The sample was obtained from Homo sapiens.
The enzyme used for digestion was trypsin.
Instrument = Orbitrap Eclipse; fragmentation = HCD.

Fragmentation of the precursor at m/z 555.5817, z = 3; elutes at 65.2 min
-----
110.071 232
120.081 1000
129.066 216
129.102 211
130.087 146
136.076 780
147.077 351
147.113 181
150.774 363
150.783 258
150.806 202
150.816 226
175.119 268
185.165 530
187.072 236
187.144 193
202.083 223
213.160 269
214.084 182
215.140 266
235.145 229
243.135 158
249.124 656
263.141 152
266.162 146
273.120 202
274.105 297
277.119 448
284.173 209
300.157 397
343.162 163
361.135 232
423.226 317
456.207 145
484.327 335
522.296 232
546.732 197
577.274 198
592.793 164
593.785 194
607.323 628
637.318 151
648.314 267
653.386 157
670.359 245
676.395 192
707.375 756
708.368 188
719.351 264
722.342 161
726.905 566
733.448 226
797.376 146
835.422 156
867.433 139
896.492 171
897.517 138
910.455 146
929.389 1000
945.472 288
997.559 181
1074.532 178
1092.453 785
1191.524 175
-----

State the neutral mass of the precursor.
Neutral mass = 3 × (m/z − 1.00728) = 1663.723 Da.

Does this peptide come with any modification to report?
Yes. What should be reported: cysteinylation on C8.

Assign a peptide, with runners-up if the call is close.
{"SSGEIVYC(+119.00)GQVFEK": "fairly high"}

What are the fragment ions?
* 929.389 = y7
* 120.081 = imm(F)
* 1092.453 = y8
* 136.076 = imm(Y)
* 707.375 = y6
* 300.157 = internal-GEI
* 147.077 = a2
* 423.226 = y3
* 274.105 = internal-SGE
* 361.135 = b4
* 522.296 = y4
* 129.102 = y1-H2O
* 546.732 = y8(2+)
* 214.084 = b3-H2O
* 147.113 = y1
* 1191.524 = y9
* 130.087 = y1-NH3
* 456.207 = b5-H2O

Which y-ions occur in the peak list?
y1, y3, y4, y6, y7, y8 and y9.